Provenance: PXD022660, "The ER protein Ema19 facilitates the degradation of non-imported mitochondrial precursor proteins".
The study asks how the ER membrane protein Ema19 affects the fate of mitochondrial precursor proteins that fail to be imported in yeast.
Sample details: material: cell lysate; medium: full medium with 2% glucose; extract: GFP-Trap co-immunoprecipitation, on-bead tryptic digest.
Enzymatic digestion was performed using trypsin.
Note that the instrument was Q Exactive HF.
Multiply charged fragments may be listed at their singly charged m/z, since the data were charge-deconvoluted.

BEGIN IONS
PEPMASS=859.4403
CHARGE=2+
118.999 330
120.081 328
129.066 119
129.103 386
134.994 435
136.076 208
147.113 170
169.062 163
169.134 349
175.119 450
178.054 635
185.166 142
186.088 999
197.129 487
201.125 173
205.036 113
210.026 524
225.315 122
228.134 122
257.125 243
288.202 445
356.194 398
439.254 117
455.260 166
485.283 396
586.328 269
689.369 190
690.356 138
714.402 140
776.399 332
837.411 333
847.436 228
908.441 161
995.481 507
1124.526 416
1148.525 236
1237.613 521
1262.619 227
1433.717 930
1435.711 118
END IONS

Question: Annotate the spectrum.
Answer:
175.119 y1 +R
288.202 y2 +L
837.411 y7
908.441 y8 +A
995.481 y9 +S
1124.526 y10 +E
1237.613 y11 +I
1433.717 y13 +PV
186.088 b2 +GQ
169.062 b2-NH3
129.066 int. AG
169.134 int. VP-CO
197.129 int. VP
228.134 int. QV
439.254 int. PVIE
120.081 F immonium

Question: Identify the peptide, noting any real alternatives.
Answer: GQVPVIESAGFETDLR 99%

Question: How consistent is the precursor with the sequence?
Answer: Error -1.3 ppm vs. calculated m/z 859.4414.

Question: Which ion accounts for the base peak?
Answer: m/z 186.088: b2, the first 2 residues (GQ), charge 1+.

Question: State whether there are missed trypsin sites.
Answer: No missed cleavages.